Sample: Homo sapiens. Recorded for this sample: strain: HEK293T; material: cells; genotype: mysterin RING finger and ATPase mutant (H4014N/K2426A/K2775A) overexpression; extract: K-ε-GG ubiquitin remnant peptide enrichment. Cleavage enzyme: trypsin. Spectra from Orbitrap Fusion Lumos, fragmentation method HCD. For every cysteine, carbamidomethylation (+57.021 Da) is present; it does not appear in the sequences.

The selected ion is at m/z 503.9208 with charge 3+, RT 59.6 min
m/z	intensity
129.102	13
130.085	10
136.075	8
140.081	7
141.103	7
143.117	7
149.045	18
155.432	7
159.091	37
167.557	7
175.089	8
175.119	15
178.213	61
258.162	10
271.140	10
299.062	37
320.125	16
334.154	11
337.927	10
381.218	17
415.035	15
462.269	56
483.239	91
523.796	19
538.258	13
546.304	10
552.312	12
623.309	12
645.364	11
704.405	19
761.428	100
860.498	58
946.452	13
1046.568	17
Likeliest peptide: GSDGFWVGK[GG]SSLR (prob. 0.99)
Mods: a diglycine remnant of ubiquitin on K9 | Molecular formula: C66H100N20O21 | Theoretical neutral mass: 1508.7372 Da | Precursor mass error: +2.2 ppm | Matched intensity: 48% | Cleavages seen: 6 of 12 | From protein: Ubiquitin carboxyl-terminal hydrolase 48 (USP48, Q86UV5)
Peaks accounted for:
159.09: imm. W
175.12: y1
320.13: int DGF
334.15: int FW
381.22: y6^2
462.27: y4
523.80: y8^2
704.41: y5
761.43: y6
860.50: y7
1046.57: y8